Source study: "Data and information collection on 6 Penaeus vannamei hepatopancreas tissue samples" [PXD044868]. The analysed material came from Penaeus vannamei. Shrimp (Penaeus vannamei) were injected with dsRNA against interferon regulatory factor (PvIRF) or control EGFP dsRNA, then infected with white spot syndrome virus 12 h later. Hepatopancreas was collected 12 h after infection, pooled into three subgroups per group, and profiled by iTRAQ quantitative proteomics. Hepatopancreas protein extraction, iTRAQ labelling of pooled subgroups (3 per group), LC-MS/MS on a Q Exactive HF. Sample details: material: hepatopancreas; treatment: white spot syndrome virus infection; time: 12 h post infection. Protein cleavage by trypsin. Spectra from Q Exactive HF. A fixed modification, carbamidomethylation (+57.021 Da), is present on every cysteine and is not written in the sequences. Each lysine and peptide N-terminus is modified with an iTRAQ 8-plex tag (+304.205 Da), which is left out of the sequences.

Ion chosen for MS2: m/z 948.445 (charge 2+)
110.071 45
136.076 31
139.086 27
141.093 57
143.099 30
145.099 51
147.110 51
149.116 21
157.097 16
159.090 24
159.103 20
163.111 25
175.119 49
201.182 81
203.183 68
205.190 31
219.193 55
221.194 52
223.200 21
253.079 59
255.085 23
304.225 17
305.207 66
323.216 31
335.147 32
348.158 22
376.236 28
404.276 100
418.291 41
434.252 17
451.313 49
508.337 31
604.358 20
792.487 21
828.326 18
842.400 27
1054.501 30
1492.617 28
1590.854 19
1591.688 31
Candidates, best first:
1. VCYDLINSYECR: fairly confident, 90%
PTMs: only the fixed ones | Elemental formula: C74[13C]7H126N21[15N]O26S2 | Calculated monoisotopic mass: 1894.8860 Da | Cleavages seen: 5 of 11 | Species: Penaeus vannamei | Observed mass: 1894.875 Da
Labelled peaks: 136.076 -> imm. Y | 175.119 -> y1 | 335.147 -> y2 | 404.276 -> b1 | 828.326 -> y6 | 842.400 -> b4 | 1054.501 -> y8 | 1492.617 -> y11